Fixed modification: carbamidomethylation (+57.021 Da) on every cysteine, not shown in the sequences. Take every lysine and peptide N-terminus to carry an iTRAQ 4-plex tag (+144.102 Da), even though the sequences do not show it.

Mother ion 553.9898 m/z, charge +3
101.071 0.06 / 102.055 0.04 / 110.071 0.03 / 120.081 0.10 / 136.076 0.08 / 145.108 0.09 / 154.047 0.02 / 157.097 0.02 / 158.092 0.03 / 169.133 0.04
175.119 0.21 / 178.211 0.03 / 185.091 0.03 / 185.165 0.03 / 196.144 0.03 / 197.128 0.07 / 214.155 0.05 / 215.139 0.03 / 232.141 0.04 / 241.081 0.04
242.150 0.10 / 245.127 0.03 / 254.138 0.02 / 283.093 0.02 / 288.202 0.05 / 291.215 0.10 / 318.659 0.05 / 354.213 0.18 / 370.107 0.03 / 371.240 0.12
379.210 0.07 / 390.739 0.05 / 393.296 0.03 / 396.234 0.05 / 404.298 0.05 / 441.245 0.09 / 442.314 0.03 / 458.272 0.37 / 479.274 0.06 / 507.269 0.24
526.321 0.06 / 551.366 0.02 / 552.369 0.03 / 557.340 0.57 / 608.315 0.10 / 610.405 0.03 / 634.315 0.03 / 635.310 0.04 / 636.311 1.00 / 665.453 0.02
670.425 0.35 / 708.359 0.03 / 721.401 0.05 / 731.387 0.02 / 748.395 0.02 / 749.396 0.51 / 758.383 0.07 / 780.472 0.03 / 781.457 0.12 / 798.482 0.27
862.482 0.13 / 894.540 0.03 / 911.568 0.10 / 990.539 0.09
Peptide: SFQEILQIVSPVR (almost certain, 99%)
Modified residues: only the fixed ones
Monoisotopic mass: 1658.9477 Da
Precursor error: -0.1 ppm
Share of listed intensity explained: 83%
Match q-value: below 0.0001
From protein: Protein MON2 homolog (Mon2, Q80TL7)
Position in protein: 1166-1178
Taxon: Mus musculus
Precursor neutral mass: 1658.948 Da
Order not fixed by the main ion series: P11-V12
Assigned peaks:
101.071 0.06 <immonium Q> / 102.055 0.04 <immonium E> / 110.071 0.03 <n/a> / 120.081 0.10 <immonium F> / 136.076 0.08 <n/a> / 145.108 0.09 <whole tag> / 154.047 0.02 <n/a> / 157.097 0.02 <internal SP-CO> / 158.092 0.03 <y1-NH3+> / 169.133 0.04 <internal PV-CO>
175.119 0.21 <y1+> / 178.211 0.03 <n/a> / 185.091 0.03 <internal SP> / 185.165 0.03 <n/a> / 196.144 0.03 <n/a> / 197.128 0.07 <internal PV> / 214.155 0.05 <internal LQ-CO> / 215.139 0.03 <n/a> / 232.141 0.04 <b1+> / 241.081 0.04 <n/a>
242.150 0.10 <internal LQ> / 245.127 0.03 <n/a> / 254.138 0.02 <n/a> / 283.093 0.02 <n/a> / 288.202 0.05 <n/a> / 291.215 0.10 <n/a> / 318.659 0.05 <n/a> / 354.213 0.18 <y3-NH3+> / 370.107 0.03 <n/a> / 371.240 0.12 <y3+>
379.210 0.07 <b2+> / 390.739 0.05 <y7-H2O++> / 393.296 0.03 <n/a> / 396.234 0.05 <n/a> / 404.298 0.05 <n/a> / 441.245 0.09 <y4-NH3+> / 442.314 0.03 <n/a> / 458.272 0.37 <y4+> / 479.274 0.06 <a3+> / 507.269 0.24 <b3+>
526.321 0.06 <n/a> / 551.366 0.02 <n/a> / 552.369 0.03 <n/a> / 557.340 0.57 <y5+> / 608.315 0.10 <a4+> / 610.405 0.03 <n/a> / 634.315 0.03 <n/a> / 635.310 0.04 <n/a> / 636.311 1.00 <b4+> / 665.453 0.02 <n/a>
670.425 0.35 <y6+> / 708.359 0.03 <n/a> / 721.401 0.05 <a5+> / 731.387 0.02 <b5-H2O+> / 748.395 0.02 <n/a> / 749.396 0.51 <b5+> / 758.383 0.07 <n/a> / 780.472 0.03 <y7-H2O+> / 781.457 0.12 <y7-NH3+> / 798.482 0.27 <y7+>
862.482 0.13 <b6+> / 894.540 0.03 <y8-NH3+> / 911.568 0.10 <y8+> / 990.539 0.09 <b7+>

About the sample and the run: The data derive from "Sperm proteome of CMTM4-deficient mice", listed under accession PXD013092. Sample: Mus musculus. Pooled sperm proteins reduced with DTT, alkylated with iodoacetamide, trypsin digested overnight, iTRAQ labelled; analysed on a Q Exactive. Sample conditions: material: sperm; itraq mix: Cmtm4 knockout and wild type. The peptides come from proteins digested with trypsin. Instrument = Q Exactive.